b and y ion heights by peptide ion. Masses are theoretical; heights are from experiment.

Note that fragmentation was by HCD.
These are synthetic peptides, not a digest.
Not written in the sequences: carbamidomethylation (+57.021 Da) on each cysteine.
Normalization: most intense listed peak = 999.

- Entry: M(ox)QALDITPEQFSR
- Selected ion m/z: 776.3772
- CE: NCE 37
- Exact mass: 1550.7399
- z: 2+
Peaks
175.12 = 255 <y1>
262.15 = 103 <y2>
276.10 = 791 <b2>
347.14 = 999 <b3>
409.22 = 220 <y3>
460.22 = 70 <b4>
1092.53 = 756 <y9>
1205.62 = 492 <y10>
1276.65 = 421 <y11>

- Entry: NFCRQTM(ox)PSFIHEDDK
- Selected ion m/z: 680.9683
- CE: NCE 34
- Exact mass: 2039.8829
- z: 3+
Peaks
147.11 = 763 <y1>
262.14 = 652 <y2>
377.17 = 298 <y3>
404.18 = 128 <b6++>
506.21 = 300 <y4>
544.26 = 155 <y9++>
643.27 = 999 <y5>
643.28 = 999 <b10++>
706.31 = 103 <b5>
756.35 = 415 <y6>
807.36 = 321 <b6>
890.38 = 408 <b14++>
890.39 = 408 <y14++>
903.42 = 361 <y7>
954.39 = 418 <b7>
990.45 = 310 <y8>
1051.44 = 114 <b8>
1087.51 = 911 <y9>
1398.63 = 133 <b11>

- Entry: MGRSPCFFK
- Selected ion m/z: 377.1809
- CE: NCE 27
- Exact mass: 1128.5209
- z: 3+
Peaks
147.11 = 193 <y1>
216.60 = 7 <b4++>
265.13 = 10 <b5++>
294.18 = 105 <y2>
345.15 = 6 <b6++>
349.67 = 14 <y5++>
432.20 = 13 <b4>
441.25 = 69 <y3>
471.24 = 23 <y7++>
499.75 = 999 <y8++>
601.28 = 34 <y4>
689.29 = 16 <b6>
698.33 = 22 <y5>
785.37 = 25 <y6>
836.35 = 16 <b7>

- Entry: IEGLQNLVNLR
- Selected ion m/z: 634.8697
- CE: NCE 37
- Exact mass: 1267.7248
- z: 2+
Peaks
175.12 = 320 <y1>
243.13 = 684 <b2>
288.20 = 152 <y2>
300.16 = 999 <b3>
307.70 = 3 <y5++>
402.25 = 530 <y3>
428.75 = 11 <y7++>
485.30 = 12 <y8++>
501.31 = 715 <y4>
541.30 = 15 <b5>
614.40 = 393 <y5>
655.34 = 22 <b6>
728.44 = 903 <y6>
768.43 = 9 <b7>
856.50 = 853 <y7>
969.58 = 115 <y8>
1026.61 = 897 <y9>
1155.65 = 209 <y10>

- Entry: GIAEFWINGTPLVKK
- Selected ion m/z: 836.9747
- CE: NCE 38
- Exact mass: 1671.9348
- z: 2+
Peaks
147.11 = 740 <y1>
171.11 = 896 <b2>
242.15 = 858 <b3>
275.21 = 592 <y2>
371.19 = 232 <b4>
374.28 = 344 <y3>
487.36 = 92 <y4>
518.26 = 137 <b5>
584.41 = 999 <y5>
742.48 = 344 <y7>
856.53 = 208 <y8>
969.61 = 229 <y9>

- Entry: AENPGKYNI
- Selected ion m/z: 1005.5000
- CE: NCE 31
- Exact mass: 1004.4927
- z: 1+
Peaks
201.09 = 52 <b2>
315.13 = 196 <b3>
412.18 = 53 <b4>
469.20 = 120 <b5>
537.30 = 144 <y4>
597.30 = 129 <b6>
691.38 = 999 <y6>
760.36 = 381 <b7>
805.42 = 116 <y7>
874.41 = 158 <b8>

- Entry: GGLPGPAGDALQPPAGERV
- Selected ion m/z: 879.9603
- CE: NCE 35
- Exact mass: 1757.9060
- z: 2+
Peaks
228.13 = 20 <b3>
274.19 = 43 <y2>
325.19 = 4 <b4>
382.21 = 13 <b5>
403.23 = 7 <y3>
460.25 = 38 <y4>
479.26 = 7 <b6>
531.29 = 16 <y5>
550.30 = 10 <b7>
628.34 = 94 <y6>
689.36 = 22 <y14++>
717.87 = 6 <y15++>
725.39 = 999 <y7>
766.40 = 69 <y16++>
793.38 = 8 <b10>
853.45 = 150 <y8>
966.54 = 113 <y9>
1034.53 = 6 <b12>
1037.57 = 197 <y10>
1152.60 = 63 <y11>
1209.62 = 156 <y12>
1280.66 = 55 <y13>
1377.71 = 75 <y14>
1434.73 = 100 <y15>
1531.79 = 39 <y16>

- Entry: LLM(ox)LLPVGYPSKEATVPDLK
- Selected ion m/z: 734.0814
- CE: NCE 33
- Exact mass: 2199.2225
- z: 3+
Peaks
147.11 = 176 <y1>
227.18 = 308 <b2>
260.20 = 360 <y2>
374.21 = 999 <b3>
375.22 = 138 <y3>
472.28 = 636 <y4>
487.29 = 271 <b4>
571.34 = 42 <y5>
592.83 = 173 <y11++>
600.38 = 44 <b5>
672.39 = 48 <y6>
702.87 = 133 <y13++>
800.93 = 847 <y15++>
857.47 = 206 <y16++>
872.47 = 112 <y8>
914.02 = 48 <y17++>
987.53 = 62 <y18++>
1184.65 = 428 <y11>
1404.74 = 39 <y13>
1600.86 = 39 <y15>

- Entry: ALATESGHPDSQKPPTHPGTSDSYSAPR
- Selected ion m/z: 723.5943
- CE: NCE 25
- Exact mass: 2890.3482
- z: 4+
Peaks
172.11 = 40 <y3++>
175.12 = 40 <y1>
185.13 = 360 <b2>
256.17 = 108 <b3>
297.16 = 76 <y5++>
357.21 = 44 <b4>
523.91 = 59 <y15+++>
569.26 = 290 <y11++>
638.31 = 179 <y18+++>
680.34 = 121 <y6>
709.00 = 112 <y20+++>
773.70 = 98 <y22+++>
785.37 = 218 <y15++>
802.71 = 218 <y23+++>
845.72 = 210 <y24+++>
864.42 = 183 <b9>
877.93 = 152 <b17++>
879.40 = 580 <y25+++>
903.08 = 999 <y26+++>
979.45 = 110 <b10>
1005.49 = 65 <b20++>
1063.00 = 61 <y20++>

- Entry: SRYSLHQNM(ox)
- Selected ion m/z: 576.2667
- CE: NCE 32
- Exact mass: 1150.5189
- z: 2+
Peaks
166.05 = 155 <y1>
244.14 = 47 <b2>
280.10 = 233 <y2>
372.69 = 256 <b6++>
407.20 = 32 <b3>
408.15 = 99 <y3>
436.72 = 565 <b7++>
493.74 = 460 <b8++>
494.24 = 999 <b4>
545.21 = 110 <y4>
607.32 = 457 <b5>
658.30 = 28 <y5>
744.38 = 915 <b6>
872.44 = 289 <b7>
908.39 = 31 <y7>
986.48 = 72 <b8>

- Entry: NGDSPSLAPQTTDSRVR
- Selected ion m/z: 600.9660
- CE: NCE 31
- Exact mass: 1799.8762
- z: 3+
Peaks
172.07 = 197 <b2>
175.12 = 119 <y1>
259.16 = 20 <y4++>
274.19 = 16 <y2>
287.10 = 151 <b3>
374.13 = 103 <b4>
517.32 = 73 <y4>
530.28 = 364 <y9++>
565.80 = 252 <y10++>
622.34 = 126 <y11++>
665.86 = 283 <y12++>
714.38 = 999 <y13++>
757.90 = 442 <y14++>
815.41 = 197 <y15++>
843.92 = 88 <y16++>
1059.55 = 23 <y9>

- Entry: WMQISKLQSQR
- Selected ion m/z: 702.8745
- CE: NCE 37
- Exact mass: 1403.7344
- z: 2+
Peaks
175.12 = 182 <y1>
303.18 = 55 <y2>
318.13 = 296 <b2>
380.23 = 33 <y6++>
390.21 = 180 <y3>
423.74 = 57 <y7++>
446.19 = 279 <b3>
480.29 = 30 <y8++>
518.27 = 292 <y4>
544.31 = 56 <y9++>
559.27 = 19 <b4>
609.83 = 85 <y10++>
615.82 = 5 <b10++>
631.35 = 455 <y5>
759.45 = 233 <y6>
846.48 = 999 <y7>
959.56 = 511 <y8>
1015.54 = 8 <b8>
1087.62 = 454 <y9>
1218.66 = 119 <y10>

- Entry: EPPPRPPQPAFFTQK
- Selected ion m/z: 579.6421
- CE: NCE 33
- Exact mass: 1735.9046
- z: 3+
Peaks
147.11 = 305 <y1>
227.10 = 42 <b2>
275.17 = 212 <y2>
376.22 = 234 <y3>
419.73 = 190 <y7++>
523.29 = 217 <y4>
670.36 = 266 <y5>
674.36 = 183 <b6>
707.39 = 580 <y12++>
741.39 = 144 <y6>
755.91 = 999 <y13++>
838.45 = 711 <y7>
1160.61 = 58 <y10>

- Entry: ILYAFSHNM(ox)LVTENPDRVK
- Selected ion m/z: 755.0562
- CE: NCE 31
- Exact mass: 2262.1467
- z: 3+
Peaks
147.11 = 183 <y1>
227.18 = 999 <b2>
307.68 = 116 <y5++>
364.71 = 47 <y6++>
390.24 = 212 <b3>
402.28 = 271 <y3>
479.75 = 108 <y8++>
547.26 = 240 <b9++>
603.80 = 32 <b10++>
614.36 = 499 <y5>
716.37 = 32 <y12++>
728.40 = 424 <y6>
784.90 = 198 <y13++>
828.41 = 367 <y14++>
857.45 = 261 <y7>
901.95 = 376 <y15++>
937.46 = 407 <y16++>
946.48 = 52 <b8>
958.50 = 816 <y8>
1019.00 = 960 <y17++>
1057.56 = 301 <y9>
1075.54 = 355 <y18++>
1093.51 = 150 <b9>
1170.65 = 104 <y10>
1206.60 = 56 <b10>